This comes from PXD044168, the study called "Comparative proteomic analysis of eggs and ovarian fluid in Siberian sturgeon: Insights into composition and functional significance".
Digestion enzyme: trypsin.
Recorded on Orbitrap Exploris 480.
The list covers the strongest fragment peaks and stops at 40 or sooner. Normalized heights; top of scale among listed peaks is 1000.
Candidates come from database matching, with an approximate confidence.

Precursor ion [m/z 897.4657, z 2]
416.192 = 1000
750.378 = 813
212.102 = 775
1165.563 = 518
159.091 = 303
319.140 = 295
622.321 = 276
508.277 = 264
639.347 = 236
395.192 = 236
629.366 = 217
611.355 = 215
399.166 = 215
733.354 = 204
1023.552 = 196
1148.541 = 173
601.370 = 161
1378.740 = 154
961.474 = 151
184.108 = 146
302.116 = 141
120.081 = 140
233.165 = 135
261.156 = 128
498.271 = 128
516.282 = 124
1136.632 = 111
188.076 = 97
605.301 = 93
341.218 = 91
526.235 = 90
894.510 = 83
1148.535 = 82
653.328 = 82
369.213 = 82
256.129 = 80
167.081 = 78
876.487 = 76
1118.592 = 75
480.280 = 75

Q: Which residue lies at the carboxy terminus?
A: W, tryptophan.

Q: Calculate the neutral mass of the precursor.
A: 1792.917 Da, found by subtracting 1.00728 from the m/z and multiplying the difference by 2.

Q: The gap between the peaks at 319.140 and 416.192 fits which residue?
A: A gap of 97.052 fits proline (P), residue mass 97.053.

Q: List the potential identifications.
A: FLTGPLPPAEINQPNW
How sure: 99%

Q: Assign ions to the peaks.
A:
120.081,immonium F
159.091,immonium W
184.108,internal PN-CO
212.102,internal PN
233.165,a(2)
256.129,internal TGP
261.156,b(2)
302.116,y(2)-NH3
319.140,y(2)
369.213,internal LTGP
395.192,internal PPAE
399.166,y(3)-NH3
416.192,y(3)
498.271,b(5)-H2O
508.277,internal PPAEI
516.282,b(5)
601.370,a(6)
611.355,b(6)-H2O
622.321,internal PPAEIN
629.366,b(6)
653.328,internal PAEINQ
894.510,b(9)
1023.552,b(10)
1136.632,b(11)
1148.535,y(10)-NH3
1165.563,y(10)
1378.740,b(13)

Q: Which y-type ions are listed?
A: y2, y3 and y10.